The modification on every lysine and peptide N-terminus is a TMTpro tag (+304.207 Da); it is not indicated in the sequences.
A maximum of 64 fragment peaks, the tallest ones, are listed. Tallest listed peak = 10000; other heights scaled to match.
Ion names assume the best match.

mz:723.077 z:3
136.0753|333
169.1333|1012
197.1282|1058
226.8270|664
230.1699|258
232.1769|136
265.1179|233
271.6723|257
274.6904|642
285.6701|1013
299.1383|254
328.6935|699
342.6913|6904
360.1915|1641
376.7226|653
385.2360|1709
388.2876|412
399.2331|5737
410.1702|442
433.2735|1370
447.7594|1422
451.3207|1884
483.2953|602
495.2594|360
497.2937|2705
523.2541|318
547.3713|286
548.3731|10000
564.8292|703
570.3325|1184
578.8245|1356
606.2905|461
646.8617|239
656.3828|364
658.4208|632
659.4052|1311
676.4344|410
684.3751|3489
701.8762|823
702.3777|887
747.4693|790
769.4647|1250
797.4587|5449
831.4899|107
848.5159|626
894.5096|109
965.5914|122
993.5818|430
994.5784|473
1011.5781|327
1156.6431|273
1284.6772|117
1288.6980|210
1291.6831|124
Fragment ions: 451.3207 (y(1) +K), 548.3731 (y(2) +P), 274.6904 (y(2)++), 676.4344 (y(3) +Q), 747.4693 (y(4) +A), 848.5159 (y(5) +T), 1011.5781 (y(6) +Y), 433.2735 (b(1) +Q), 570.3325 (b(2) +H), 285.6701 (b(2)++), 684.3751 (b(3) +N), 342.6913 (b(3)++), 797.4587 (b(4) +I), 399.2331 (b(4)++), 894.5096 (b(5) +P), 447.7594 (b(5)++), 993.5818 (b(6) +V), 497.2937 (b(6)++), 1156.6431 (b(7) +Y), 578.8245 (b(7)++), 658.4208 (y(3)-H2O), 659.4052 (y(3)-NH3), 831.4899 (y(5)-NH3), 701.8762 (b(9)-H2O++), 656.3828 (a(3)), 769.4647 (a(4)), 965.5914 (a(6)), 169.1333 (internal-PV-CO), 197.1282 (internal-PV), 265.1179 (internal-YT), 360.1915 (internal-PVY), 523.2541 (internal-PVYY), 136.0753 (Imm-Y), 702.3777 (b(9)-H2O++ isotope), 994.5784 (b(6) isotope)
Proposed sequence: QHNIPVYYTAQPK
Certainty: 99%
Mods: only the fixed ones
Calculated mass: 2166.2083 Da
Intensity explained: 87%
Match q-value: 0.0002
Order taken from the database: none

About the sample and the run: Protein digestion was performed with trypsin. Acquisition was done on Orbitrap Fusion Lumos.